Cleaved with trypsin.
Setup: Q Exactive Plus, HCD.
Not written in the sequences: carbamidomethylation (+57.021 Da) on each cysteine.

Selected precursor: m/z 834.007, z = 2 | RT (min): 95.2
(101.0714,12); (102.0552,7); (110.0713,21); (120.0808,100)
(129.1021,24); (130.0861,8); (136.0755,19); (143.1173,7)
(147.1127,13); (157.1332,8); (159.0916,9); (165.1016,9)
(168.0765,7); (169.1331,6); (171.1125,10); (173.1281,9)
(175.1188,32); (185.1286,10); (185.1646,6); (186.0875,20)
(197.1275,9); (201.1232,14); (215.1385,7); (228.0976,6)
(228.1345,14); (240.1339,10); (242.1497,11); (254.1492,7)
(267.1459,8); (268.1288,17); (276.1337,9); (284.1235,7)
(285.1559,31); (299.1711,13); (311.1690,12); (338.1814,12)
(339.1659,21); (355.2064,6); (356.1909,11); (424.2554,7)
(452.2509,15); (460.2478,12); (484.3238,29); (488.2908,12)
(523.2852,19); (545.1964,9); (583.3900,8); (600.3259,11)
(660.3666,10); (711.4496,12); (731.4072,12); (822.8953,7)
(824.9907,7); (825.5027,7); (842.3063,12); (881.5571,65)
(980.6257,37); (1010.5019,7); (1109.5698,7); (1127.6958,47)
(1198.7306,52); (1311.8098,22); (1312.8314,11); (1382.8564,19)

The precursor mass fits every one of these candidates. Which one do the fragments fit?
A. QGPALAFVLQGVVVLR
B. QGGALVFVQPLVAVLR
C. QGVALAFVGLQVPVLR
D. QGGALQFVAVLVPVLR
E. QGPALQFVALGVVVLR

Final answer: C, QGVALAFVGLQVPVLR. Count the b and y ions that match: 2 for A, 2 for B, 13 for C, 4 for D and 2 for E.

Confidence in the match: 99%
Fragment ions:
101.0714 → a1
120.0808 → imm(F)
143.1173 → int VA-CO
157.1332 → int AL-CO
168.0765 → b2-H2O
169.1331 → int VP-CO
171.1125 → int VA
175.1188 → y1
185.1286 → int AL
186.0875 → b2
197.1275 → int VP
228.1345 → int QV
242.1497 → int LQ
267.1459 → b3-H2O
268.1288 → b3-NH3
285.1559 → b3
299.1711 → int GLQ
338.1814 → b4-H2O
339.1659 → b4-NH3
356.1909 → b4
424.2554 → int QVPV
452.2509 → b5-NH3
484.3238 → y4
523.2852 → b6-NH3
583.3900 → y5
711.4496 → y6
824.9907 → parent-H2O^2
881.5571 → y8
980.6257 → y9
1127.6958 → y10
1198.7306 → y11
1311.8098 → y12
1382.8564 → y13